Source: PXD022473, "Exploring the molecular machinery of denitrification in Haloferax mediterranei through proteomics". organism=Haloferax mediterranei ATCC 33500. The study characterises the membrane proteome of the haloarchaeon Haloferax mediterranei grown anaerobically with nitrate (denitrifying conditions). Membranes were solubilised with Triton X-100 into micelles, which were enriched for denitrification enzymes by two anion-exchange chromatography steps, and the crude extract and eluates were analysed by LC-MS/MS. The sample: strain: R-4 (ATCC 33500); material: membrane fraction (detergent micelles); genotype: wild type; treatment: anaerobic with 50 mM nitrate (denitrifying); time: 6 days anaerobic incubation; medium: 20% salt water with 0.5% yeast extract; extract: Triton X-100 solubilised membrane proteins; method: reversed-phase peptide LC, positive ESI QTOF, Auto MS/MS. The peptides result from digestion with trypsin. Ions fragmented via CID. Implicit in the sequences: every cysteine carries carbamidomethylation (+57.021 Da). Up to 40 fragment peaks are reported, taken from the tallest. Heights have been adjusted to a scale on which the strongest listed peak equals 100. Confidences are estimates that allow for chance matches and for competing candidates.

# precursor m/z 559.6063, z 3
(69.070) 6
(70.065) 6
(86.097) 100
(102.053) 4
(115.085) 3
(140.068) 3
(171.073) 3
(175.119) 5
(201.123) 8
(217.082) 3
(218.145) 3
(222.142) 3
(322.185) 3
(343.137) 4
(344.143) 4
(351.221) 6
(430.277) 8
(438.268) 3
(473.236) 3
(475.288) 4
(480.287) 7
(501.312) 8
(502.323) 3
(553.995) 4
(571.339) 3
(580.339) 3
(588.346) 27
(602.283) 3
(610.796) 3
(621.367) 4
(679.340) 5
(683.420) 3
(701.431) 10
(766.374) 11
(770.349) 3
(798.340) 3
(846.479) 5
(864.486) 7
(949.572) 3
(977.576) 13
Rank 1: LDDLPDEISEDLFR - 99%
Theoretical neutral mass: 1675.7941 Da; Mass error: +1.8 ppm; Cleavages seen: 7 of 13; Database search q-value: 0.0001; Source protein: HIT family hydrolase (hit, I3R165); Order taken from the database: L1-D3, P5-E7, E10-L12
Peaks accounted for:
ion	m/z
immonium P	70.065
immonium L/I	86.097
y1	175.119
a2	201.123
internal SE	217.082
y2	322.185
b3	344.143
y10-NH3++	602.283
y10++	610.796
y5	679.340
y6	766.374
b7	798.340
Likely interfering peptide: IVHGTLVSGLISAALAR, 3+, precursor 560.01. Ions: y4 430.277, y5 501.312, y6 588.346, b6 621.367, y7 701.431, b10 977.576